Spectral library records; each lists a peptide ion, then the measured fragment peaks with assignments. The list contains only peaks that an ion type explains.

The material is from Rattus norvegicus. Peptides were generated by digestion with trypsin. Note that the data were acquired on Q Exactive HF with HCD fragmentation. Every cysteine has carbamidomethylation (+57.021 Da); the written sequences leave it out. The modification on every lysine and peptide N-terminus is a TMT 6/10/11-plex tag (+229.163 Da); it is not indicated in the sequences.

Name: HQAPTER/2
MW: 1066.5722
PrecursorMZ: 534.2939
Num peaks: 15
110.072 28 immonium H
112.088 8 immonium R-NH3
157.109 8 y1-H2O
158.093 14 y1-NH3
175.119 100 y1
230.170 54 cleaved tag
339.237 7 a1
367.230 23 b1
485.237 7 y4-NH3
495.289 19 b2
502.263 8 y4
566.330 24 b3
573.302 9 y5
701.363 17 y6
893.470 19 b6
Posterior probability: 0.90

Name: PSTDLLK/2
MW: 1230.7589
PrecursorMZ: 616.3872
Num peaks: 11
230.171 100 cleaved tag
376.276 48 y1
489.363 13 y2
515.310 7 b3
602.444 19 y3
607.388 10 p-H2O++
630.331 21 b4
717.468 7 y4
743.418 13 b5
818.514 6 y5
856.508 10 b6
Posterior probability: 0.95

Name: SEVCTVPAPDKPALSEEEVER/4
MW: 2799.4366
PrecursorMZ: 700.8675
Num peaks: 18
133.043 8 immonium C(cam)
175.120 10 y1
230.170 41 cleaved tag
446.246 26 b2
517.321 7 a3
545.313 22 b3
570.349 6 PDK internal
576.640 7 y13+++
632.672 6 y15+++
705.340 15 b4
758.416 34 y11++
788.377 36 b5-H2O
806.393 35 b5
864.455 53 y13++
899.969 8 y14++
905.456 15 b6
948.501 100 y15++
1158.564 11 y10
Posterior probability: 0.99

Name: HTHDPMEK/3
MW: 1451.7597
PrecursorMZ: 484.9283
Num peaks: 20
102.055 6 immonium E
110.072 46 immonium H
201.106 11 PM-CO internal
229.101 5 PM internal
230.170 46 cleaved tag
253.093 9 HD internal
303.171 10 b3++
339.236 6 a1
351.679 6 b4-H2O++
360.685 59 b4++
367.230 49 b1
376.276 100 y1
409.213 11 b5++
468.282 15 b2
487.307 6 y2-H2O
505.320 40 y2
605.334 7 b3
636.359 27 y3
720.365 26 b4
733.414 51 y4
Posterior probability: 0.99

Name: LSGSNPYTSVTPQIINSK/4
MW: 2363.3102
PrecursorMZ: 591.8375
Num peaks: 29
101.071 8 immonium Q
136.076 10 immonium Y
198.124 5 PQ-CO internal
201.123 5 VT internal
226.119 40 PQ internal
230.171 27 cleaved tag
270.146 5 TSV-H2O internal
288.155 6 TSV internal
327.167 6 TPQ internal
339.204 14 PQI internal
343.253 6 b1
362.173 4 PYT internal
376.276 46 y1
389.206 4 TSVT internal
463.309 31 y2
506.311 4 y7-NH3++
514.820 10 y7++
556.327 6 b4-H2O
559.344 6 y3-H2O
560.326 11 y3-NH3
574.342 13 b4
577.347 79 y3
670.372 5 b5-H2O
673.406 6 y4-NH3
688.384 100 b5
690.439 34 y4
803.520 11 y5
948.499 6 b7
1028.634 12 y7
Posterior probability: 0.99